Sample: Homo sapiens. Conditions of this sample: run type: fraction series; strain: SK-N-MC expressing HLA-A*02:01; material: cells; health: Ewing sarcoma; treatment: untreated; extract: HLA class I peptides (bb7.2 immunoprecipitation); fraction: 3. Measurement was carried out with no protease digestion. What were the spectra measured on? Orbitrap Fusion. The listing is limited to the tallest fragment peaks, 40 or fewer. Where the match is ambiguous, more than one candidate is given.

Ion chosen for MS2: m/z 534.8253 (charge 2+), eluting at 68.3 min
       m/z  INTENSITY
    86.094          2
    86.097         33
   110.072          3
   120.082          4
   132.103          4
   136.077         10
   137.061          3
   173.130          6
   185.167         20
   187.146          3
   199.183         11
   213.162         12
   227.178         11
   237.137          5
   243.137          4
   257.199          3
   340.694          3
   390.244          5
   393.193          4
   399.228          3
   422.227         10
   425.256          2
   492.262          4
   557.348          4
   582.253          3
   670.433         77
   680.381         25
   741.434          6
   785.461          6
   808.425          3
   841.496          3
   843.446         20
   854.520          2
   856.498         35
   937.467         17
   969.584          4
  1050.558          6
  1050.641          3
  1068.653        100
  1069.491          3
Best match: VLADPRLTAL
Confidence: very strong
Elemental formula: C48H85N13O14 | Calculated monoisotopic mass: 1067.6339 Da | Precursor mass error: +2.0 ppm | Intensity explained: 61% | Cleavages seen: 5 of 9 | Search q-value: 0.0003 | Protein match: Rho guanine nucleotide exchange factor 40 (ARHGEF40, Q8TER5) | Protein positions: 722-731 | Species: Homo sapiens | Measured neutral mass: 1067.636 Da | Order not fixed by the main ion series: P5-A9
Peak labels:
y1 132.103
y6 670.433
y7 785.461
y8 856.498
y9 969.584
b2 213.162
b4 399.228
a2 185.167
precursor 1068.653
imm L/I 86.097